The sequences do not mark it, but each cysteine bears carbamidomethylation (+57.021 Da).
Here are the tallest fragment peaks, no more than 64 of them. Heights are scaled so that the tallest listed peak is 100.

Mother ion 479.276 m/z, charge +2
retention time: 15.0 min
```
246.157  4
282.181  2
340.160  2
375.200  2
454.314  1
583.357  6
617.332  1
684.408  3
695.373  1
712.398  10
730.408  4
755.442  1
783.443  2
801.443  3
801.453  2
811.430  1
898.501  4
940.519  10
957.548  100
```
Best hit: RAILEEAR (99%)
Modified residues: none; Molecular formula: C40H72N14O13; Monoisotopic mass: 956.5403 Da; Intensity explained: 87%; Protein match: 30S ribosomal protein S1 (CCNA_03702, A0A0H3CCW5); Neutral mass: 956.537 Da
Fragment ions: y2 (246.16); y3 (375.20); b4 (454.31); b5 (583.36); y5 (617.33); a6 (684.41); b6-NH3 (695.37); b6 (712.40); y6 (730.41); a7 (755.44); b7 (783.44); y7 (801.44); parent (957.55)

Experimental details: The sample under study is from Caulobacter vibrioides NA1000. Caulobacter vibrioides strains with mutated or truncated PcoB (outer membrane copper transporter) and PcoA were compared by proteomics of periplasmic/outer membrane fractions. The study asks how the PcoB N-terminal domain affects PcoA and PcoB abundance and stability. Peptides were produced with trypsin as the protease. The peptides were measured on timsTOF Pro.